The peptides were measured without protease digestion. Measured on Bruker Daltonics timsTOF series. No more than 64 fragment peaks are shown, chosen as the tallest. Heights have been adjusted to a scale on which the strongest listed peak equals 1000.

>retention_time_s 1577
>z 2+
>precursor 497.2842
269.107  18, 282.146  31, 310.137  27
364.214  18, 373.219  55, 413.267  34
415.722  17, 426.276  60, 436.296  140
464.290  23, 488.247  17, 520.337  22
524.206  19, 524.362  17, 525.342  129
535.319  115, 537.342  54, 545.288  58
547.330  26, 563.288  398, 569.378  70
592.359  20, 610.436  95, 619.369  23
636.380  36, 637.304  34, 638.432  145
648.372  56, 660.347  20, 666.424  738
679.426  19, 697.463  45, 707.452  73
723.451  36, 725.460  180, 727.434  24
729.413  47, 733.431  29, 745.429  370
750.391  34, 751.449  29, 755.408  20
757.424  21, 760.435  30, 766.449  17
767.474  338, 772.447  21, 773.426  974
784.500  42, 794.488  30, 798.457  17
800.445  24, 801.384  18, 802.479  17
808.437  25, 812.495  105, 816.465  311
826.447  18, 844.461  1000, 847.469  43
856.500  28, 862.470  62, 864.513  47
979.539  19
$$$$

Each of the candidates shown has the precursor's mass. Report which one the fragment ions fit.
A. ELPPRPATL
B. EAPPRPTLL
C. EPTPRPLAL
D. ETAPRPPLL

Choose C, EPTPRPLAL. Matched b and y ions stand at 3 for A, 3 for B, 6 for C and 2 for D.

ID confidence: 0.98
Peak annotations:
413.27: y(4)
569.38: y(5)
666.42: y(6)
767.47: y(7)
864.51: y(8)
862.47: b(8)
847.47: y(8)-NH3
310.14: b(3)-H2O
563.29: b(5)-H2O
282.15: b(5)-H2O^2
660.35: b(6)-H2O
773.43: b(7)-H2O
844.46: b(8)-H2O
464.29: int. PRPL